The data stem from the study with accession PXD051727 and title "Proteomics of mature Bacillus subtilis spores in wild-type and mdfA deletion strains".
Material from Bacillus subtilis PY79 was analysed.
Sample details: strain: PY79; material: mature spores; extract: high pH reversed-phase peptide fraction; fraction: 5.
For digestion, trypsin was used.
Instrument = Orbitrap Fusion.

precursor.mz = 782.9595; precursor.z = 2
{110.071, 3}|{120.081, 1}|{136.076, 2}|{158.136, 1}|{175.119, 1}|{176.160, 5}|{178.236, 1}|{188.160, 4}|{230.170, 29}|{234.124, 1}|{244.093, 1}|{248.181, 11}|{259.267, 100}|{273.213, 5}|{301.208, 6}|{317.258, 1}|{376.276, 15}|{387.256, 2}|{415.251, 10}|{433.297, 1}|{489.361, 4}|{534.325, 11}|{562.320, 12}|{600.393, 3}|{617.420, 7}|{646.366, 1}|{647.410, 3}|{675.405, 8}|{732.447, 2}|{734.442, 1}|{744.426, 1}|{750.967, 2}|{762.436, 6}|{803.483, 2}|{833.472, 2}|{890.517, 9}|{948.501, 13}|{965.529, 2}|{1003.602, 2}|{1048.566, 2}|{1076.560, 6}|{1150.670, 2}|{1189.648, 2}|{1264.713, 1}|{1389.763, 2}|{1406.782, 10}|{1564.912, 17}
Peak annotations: 376.276 [y1]; 489.361 [y2]; 617.420 [y3]; 732.447 [y4]; 803.483 [y5]; 890.517 [y6]; 1003.602 [y7]; 1150.670 [y8]; 1264.713 [y9]; 301.208 [b1]; 415.251 [b2]; 562.320 [b3]; 675.405 [b4]; 762.436 [b5]; 833.472 [b6]; 948.501 [b7]; 1076.560 [b8]; 1189.648 [b9]; 600.393 [y3-NH3]; 744.426 [b5-H2O]; 273.213 [a1]; 387.256 [a2]; 534.325 [a3]; 647.410 [a4]; 734.442 [a5]; 1048.566 [a8]; 1564.912 [p]; 120.081 [F immonium]; 230.170 [tag ion]
Best candidate: [+229.1629]-ANFISADQIK[+229.1629]
Assignment confidence: 99%
Alternative assignments: none close
PTMs: a TMT 6/10/11-plex tag on the N-terminus and a TMT 6/10/11-plex tag on K10
Formula: C65[13C]8H119N15[15N]2O20
Mass error: +1.2 ppm
Bonds covered: 9 of 9
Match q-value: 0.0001
Protein: Bifunctional protein FolD (folD, P54382)
Position in protein: 212-221
Species: Bacillus subtilis
Order not fixed by the main ion series: none